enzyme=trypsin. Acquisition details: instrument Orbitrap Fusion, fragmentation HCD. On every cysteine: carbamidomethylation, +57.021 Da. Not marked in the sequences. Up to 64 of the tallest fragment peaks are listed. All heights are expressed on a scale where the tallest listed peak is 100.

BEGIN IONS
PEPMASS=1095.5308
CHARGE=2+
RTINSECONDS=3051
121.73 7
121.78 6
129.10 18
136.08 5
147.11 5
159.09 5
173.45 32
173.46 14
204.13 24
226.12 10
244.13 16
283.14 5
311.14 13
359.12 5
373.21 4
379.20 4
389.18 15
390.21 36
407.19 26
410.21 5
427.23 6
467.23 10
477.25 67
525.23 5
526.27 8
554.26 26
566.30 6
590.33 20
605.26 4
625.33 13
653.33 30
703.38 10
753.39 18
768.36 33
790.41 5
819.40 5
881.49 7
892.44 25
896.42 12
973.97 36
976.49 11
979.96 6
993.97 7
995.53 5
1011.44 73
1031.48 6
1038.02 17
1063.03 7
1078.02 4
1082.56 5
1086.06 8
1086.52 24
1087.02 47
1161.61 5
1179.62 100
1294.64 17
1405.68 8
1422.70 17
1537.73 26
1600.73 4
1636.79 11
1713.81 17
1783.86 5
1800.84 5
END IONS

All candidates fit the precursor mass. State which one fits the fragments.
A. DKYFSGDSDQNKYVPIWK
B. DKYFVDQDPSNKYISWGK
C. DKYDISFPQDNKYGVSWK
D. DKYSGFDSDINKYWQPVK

The answer is B.

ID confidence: 99%
Annotation:
- 129.10: y1-H2O
- 136.08: Y immonium
- 147.11: y1
- 159.09: W immonium
- 204.13: y2
- 226.12: b2-H2O
- 244.13: b2
- 283.14: internal YF-CO
- 311.14: internal YF
- 359.12: internal DQD
- 379.20: a3
- 389.18: b3-H2O
- 390.21: y3
- 407.19: b3
- 410.21: internal YFV
- 427.23: internal PSNK
- 477.25: y4
- 525.23: internal YFVD
- 526.27: a4
- 554.26: b4
- 590.33: y5
- 625.33: a5
- 653.33: b5
- 703.38: internal PSNKYI
- 753.39: y6
- 768.36: b6
- 881.49: y7
- 892.44: y15++
- 896.42: b7
- 973.97: y16++
- 993.97: b16++
- 995.53: y8
- 1011.44: b8
- 1038.02: y17++
- 1082.56: y9
- 1086.52: parent-H2O++
- 1087.02: parent-NH3++
- 1161.61: y10-H2O
- 1179.62: y10
- 1294.64: y11
- 1405.68: y12-NH3
- 1422.70: y12
- 1537.73: y13
- 1600.73: b13
- 1636.79: y14
- 1713.81: b14
- 1783.86: y15
- 1800.84: b15